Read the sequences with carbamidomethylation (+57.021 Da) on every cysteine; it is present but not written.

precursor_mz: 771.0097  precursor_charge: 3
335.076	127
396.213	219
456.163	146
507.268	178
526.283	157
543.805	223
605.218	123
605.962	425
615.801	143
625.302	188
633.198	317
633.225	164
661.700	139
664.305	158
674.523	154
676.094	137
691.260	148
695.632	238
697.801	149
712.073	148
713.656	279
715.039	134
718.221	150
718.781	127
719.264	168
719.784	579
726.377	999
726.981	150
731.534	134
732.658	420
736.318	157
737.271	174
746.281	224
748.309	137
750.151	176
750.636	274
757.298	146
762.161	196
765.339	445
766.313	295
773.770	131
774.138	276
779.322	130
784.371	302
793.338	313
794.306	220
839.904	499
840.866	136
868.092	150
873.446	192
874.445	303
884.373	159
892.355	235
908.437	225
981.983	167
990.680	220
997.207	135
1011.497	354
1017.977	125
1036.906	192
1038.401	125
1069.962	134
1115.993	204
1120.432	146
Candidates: {"DGCYHLETSTHHFLSHVDR": "90%"}
Modified residues: only the fixed ones
Calculated mass: 2310.0236 Da
Order taken from the database: C3-Y4, E7-H12, L14-R19
Annotation: 726.377 y6; 719.784 b12 2+; 839.904 y14 2+; 765.339 prec-NH3 3+; 732.658 y18 3+; 633.198 b5; 713.656 y17 3+; 908.437 y15 2+; 746.281 b6; 873.446 y7; 884.373 b15-H2O 2+; 615.801 y10-H2O 2+; 840.866 b14-H2O 2+

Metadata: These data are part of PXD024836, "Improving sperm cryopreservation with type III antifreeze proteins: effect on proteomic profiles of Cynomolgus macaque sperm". Washed sperm were sonicated in lysis buffer, and protein was quantified by BCA and digested with trypsin. Peptides were separated on a 25 cm C18 column with a nanoElute UHPLC and analysed label-free on a timsTOF Pro in PASEF mode. Proteolytic enzyme: trypsin. Source instrument: timsTOF Pro.